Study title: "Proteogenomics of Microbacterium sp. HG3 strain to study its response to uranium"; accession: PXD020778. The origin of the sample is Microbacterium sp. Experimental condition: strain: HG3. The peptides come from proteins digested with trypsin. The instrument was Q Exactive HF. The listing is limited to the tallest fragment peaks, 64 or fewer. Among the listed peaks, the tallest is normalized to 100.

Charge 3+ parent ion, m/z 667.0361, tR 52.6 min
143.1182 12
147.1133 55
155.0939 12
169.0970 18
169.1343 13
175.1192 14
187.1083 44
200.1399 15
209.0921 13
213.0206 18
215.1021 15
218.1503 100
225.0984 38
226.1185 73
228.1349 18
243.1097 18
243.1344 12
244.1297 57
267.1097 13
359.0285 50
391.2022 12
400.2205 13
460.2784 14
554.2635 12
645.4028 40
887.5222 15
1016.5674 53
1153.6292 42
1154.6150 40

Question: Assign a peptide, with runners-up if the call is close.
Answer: VDKGVAYIHEEIGKLEAK
P(correct): 99%

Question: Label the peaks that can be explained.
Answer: y1 = 147.1133, a2 = 187.1083, y2-H2O = 200.1399, b2 = 215.1021, y2 = 218.1503, GVA internal = 228.1349, EI internal = 243.1344, DK internal = 244.1297, HE internal = 267.1097, GVAY internal = 391.2022, b4 = 400.2205, y4 = 460.2784, y8 = 887.5222, y9 = 1016.5674, y10 = 1153.6292

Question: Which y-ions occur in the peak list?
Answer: y1, y2, y4, y8, y9 and y10.